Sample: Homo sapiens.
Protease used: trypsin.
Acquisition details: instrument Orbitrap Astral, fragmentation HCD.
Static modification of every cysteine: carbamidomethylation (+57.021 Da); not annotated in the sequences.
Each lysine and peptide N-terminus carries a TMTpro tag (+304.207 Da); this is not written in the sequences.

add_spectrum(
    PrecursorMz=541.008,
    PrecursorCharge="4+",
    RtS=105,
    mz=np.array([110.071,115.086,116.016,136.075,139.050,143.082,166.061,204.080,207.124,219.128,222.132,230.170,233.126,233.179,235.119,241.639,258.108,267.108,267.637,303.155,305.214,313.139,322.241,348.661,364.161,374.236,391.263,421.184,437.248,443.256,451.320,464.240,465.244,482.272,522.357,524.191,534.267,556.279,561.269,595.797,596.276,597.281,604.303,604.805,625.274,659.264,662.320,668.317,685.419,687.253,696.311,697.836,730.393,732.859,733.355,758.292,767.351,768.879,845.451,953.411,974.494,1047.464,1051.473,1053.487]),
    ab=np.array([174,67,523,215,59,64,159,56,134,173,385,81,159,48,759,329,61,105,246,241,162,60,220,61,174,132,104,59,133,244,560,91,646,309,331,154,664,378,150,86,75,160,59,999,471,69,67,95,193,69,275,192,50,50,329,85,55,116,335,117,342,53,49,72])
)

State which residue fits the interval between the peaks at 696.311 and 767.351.
A difference of 71.040 is observed; it matches alanine (A), residue mass 71.037.

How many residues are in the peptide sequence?
Residues: 13.

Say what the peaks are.
* 451.32 = y1 +K
* 522.36 = y2 +A
* 685.42 = y3 +Y
* 845.45 = y4 +C
* 974.49 = y5 +E
* 556.28 = y6^2+ +H
* 604.81 = y7^2+ +P
* 662.32 = y8^2+ +D
* 697.84 = y9^2+ +A
* 733.36 = y10^2+ +A
* 768.88 = y11^2+ +A
* 465.24 = b1 +C
* 625.27 = b2 +C
* 696.31 = b3 +A
* 767.35 = b4 +A
* 953.41 = b6 +AD
* 595.80 = y7-H2O^2+
* 437.25 = a1
* 597.28 = a2
* 668.32 = a3
* 115.09 = internal AA-CO
* 143.08 = internal AA
* 207.12 = internal PH-CO
* 235.12 = internal PH
* 258.11 = internal AAD
* 267.11 = internal HE
* 364.16 = internal PHE
* 421.18 = internal ADPH
* 524.19 = internal PHEC
* 687.25 = internal PHECY
* 758.29 = internal PHECYA
* 110.07 = immonium H
* 136.08 = immonium Y
* 305.21 = whole tag

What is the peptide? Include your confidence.
CCAAADPHECYAK 99%

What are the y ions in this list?
y1, y2, y3, y4, y5, y6, y7, y8, y9, y10 and y11.

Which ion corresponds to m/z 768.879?
The ion y11^2+ accounts for m/z 768.879: the last 11 residues (AAADPHECYAK), charge 2+.

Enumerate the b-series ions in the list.
b1, b2, b3, b4 and b6.

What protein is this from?
Albumin (ALB, P02768), residues 384 to 396.